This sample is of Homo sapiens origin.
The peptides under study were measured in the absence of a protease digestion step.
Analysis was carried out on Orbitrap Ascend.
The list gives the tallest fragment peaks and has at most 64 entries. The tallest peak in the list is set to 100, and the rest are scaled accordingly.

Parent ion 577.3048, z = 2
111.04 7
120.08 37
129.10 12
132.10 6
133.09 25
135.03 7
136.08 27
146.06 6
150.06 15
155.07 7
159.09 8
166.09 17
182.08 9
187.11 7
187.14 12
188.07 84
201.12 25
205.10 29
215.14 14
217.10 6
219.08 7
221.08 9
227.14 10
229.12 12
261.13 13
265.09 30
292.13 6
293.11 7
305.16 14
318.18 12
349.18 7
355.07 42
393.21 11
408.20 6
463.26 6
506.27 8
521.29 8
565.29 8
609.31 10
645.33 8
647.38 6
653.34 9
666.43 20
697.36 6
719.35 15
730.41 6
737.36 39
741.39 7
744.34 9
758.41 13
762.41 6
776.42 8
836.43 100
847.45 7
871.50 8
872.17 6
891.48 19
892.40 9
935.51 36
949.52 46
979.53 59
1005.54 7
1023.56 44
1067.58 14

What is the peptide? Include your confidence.
#1 AHAQLSEVLW | very high, 99%

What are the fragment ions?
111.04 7 ?
120.08 37 ?
129.10 12 ?
132.10 6 ?
133.09 25 ?
135.03 7 ?
136.08 27 ?
146.06 6 ?
150.06 15 ?
155.07 7 ?
159.09 8 immonium W
166.09 17 ?
182.08 9 ?
187.11 7 ?
187.14 12 ?
188.07 84 ?
201.12 25 ?
205.10 29 y1
215.14 14 ?
217.10 6 ?
219.08 7 ?
221.08 9 ?
227.14 10 ?
229.12 12 ?
261.13 13 ?
265.09 30 ?
292.13 6 ?
293.11 7 ?
305.16 14 ?
318.18 12 y2
349.18 7 ?
355.07 42 ?
393.21 11 ?
408.20 6 b4
463.26 6 ?
506.27 8 ?
521.29 8 b5
565.29 8 ?
609.31 10 ?
645.33 8 ?
647.38 6 ?
653.34 9 ?
666.43 20 ?
697.36 6 ?
719.35 15 b7-18
730.41 6 ?
737.36 39 b7
741.39 7 ?
744.34 9 ?
758.41 13 ?
762.41 6 ?
776.42 8 ?
836.43 100 b8
847.45 7 ?
871.50 8 ?
872.17 6 ?
891.48 19 ?
892.40 9 ?
935.51 36 ?
949.52 46 b9
979.53 59 ?
1005.54 7 ?
1023.56 44 ?
1067.58 14 ?

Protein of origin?
V-type proton ATPase 116 kDa subunit a 1 (ATP6V0A1, Q93050), residues 747 to 756 (other genes whose proteins hold it: 2).

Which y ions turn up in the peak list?
y1 and y2.